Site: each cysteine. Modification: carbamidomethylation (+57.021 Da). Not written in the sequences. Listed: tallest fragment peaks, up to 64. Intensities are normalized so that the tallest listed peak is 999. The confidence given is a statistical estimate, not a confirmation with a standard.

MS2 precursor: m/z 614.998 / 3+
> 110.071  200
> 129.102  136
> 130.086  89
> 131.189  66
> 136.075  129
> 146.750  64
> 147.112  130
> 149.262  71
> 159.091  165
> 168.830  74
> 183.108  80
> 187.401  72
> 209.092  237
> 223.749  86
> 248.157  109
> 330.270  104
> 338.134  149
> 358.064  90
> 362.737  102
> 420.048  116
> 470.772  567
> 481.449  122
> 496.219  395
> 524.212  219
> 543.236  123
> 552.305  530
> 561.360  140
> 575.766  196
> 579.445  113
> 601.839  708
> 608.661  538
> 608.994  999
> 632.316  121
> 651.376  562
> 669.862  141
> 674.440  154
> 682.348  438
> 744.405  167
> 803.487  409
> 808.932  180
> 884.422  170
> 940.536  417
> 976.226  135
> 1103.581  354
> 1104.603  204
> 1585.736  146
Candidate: QPEWVVYHELVLTTK isolated at M+1
ID confidence: 90%
Could also be: none
Elemental formula: C87H132N20O24
Monoisotopic mass: 1840.9723 Da
Fragment assignments: H immonium (110.071); y1-H2O (129.102); y1-NH3 (130.086); Y immonium (136.075); y1 (147.112); W immonium (159.091); b2-NH3 (209.092); y2 (248.157); b3-NH3 (338.134); y8²⁺ (470.772); b4-NH3 (524.212); y9²⁺ (552.305); y5 (561.360); b9-H2O²⁺ (575.766); y10²⁺ (601.839); parent-H2O³⁺ (608.661); parent-NH3³⁺ (608.994); b10-H2O²⁺ (632.316); y11²⁺ (651.376); y6 (674.440); b11-NH3²⁺ (682.348); y12²⁺ (744.405); y7 (803.487); y13²⁺ (808.932); b7-H2O (884.422); y8 (940.536); y9 (1103.581)

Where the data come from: Sample species: Homo sapiens. Digestion: trypsin. Peptides were fragmented with HCD.